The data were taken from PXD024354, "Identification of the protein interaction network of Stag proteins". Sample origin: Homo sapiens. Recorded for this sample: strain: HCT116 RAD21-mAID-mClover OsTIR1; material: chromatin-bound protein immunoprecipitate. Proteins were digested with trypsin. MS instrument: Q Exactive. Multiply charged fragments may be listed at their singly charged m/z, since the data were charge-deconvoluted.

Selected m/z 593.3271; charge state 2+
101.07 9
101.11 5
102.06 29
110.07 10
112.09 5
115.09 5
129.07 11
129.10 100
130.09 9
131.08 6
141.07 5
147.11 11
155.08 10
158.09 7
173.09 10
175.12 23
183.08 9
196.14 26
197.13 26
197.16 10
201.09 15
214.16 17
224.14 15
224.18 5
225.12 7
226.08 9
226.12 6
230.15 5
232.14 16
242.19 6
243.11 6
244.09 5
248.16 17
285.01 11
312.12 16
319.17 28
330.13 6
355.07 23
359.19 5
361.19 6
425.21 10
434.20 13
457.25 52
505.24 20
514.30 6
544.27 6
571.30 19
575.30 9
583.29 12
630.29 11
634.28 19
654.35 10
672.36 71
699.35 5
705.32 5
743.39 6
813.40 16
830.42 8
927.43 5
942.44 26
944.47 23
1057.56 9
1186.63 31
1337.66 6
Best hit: KINSAPPTETK
Match confidence: very high, 99%
Calculated monoisotopic mass: 1184.6401 Da | Error: -0.4 ppm | Matched intensity: 38% | Backbone bonds with an ion: 8 of 10 | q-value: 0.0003 | Organism: Homo sapiens | Neutral mass: 1184.640 Da | Stretches of unproven order: P7-E9
Ion assignments:
y1: 147.11
y2: 248.16
y5: 575.30
y6: 672.36
y7: 743.39
y8: 830.42
y9: 944.47
y10: 1057.56
b2: 242.19
b5: 514.30
y1-H2O: 129.10
y1-NH3: 130.09
y2-H2O: 230.15
y3-H2O: 359.19
y6-H2O: 654.35
y8-NH3: 813.40
y9-NH3: 927.43
b2-H2O: 224.18
a1: 101.11
int PPTE: 425.21
E immonium: 102.06